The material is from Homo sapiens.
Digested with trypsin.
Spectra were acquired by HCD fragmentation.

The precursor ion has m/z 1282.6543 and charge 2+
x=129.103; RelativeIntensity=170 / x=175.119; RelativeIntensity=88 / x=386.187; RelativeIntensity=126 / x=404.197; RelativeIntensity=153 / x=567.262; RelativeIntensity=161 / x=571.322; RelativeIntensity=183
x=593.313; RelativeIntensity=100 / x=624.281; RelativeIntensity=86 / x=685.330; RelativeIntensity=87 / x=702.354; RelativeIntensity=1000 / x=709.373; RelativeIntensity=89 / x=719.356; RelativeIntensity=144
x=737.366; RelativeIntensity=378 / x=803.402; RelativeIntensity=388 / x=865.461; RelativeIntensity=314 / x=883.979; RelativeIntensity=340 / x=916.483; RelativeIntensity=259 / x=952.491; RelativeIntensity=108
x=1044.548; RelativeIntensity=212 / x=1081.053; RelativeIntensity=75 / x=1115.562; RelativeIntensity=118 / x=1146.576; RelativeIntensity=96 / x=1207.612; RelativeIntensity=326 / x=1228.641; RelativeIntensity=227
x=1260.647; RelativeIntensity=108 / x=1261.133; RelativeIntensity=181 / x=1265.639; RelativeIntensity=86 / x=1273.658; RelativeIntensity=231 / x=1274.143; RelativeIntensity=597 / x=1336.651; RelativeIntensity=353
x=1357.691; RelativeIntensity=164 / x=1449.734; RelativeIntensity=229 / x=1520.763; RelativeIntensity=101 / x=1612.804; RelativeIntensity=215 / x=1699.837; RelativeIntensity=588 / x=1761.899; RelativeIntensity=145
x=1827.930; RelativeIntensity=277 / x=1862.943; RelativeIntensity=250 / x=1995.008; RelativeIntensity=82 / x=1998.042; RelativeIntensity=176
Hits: {"GSKMYGLKSYIEYQLTPTNTNR": 0.99}
Molecular formula: C113H178N30O36S; Theoretical neutral mass: 2563.2741 Da; Bonds covered: 15 of 21; Order not shown by the fragments: G1-K3, P17-N21
Marked peaks: y1 (175.12), b4-H2O (386.19), b4 (404.20), b5 (567.26), b6 (624.28), y6-NH3 (685.33), y6 (702.35), a7 (709.37), b7-H2O (719.36), b7 (737.37), y7 (803.40), b8 (865.46), y8 (916.48), b9 (952.49), y9 (1044.55), y18(2+) (1081.05), b10 (1115.56), y19(2+) (1146.58), y10 (1207.61), b11 (1228.64), prec-H2O(2+) (1273.66), prec-NH3(2+) (1274.14), y11 (1336.65), b12 (1357.69), y12 (1449.73), b13 (1520.76), y13 (1612.80), y14 (1699.84), b15 (1761.90), y15 (1827.93), b16 (1862.94), y17 (1998.04)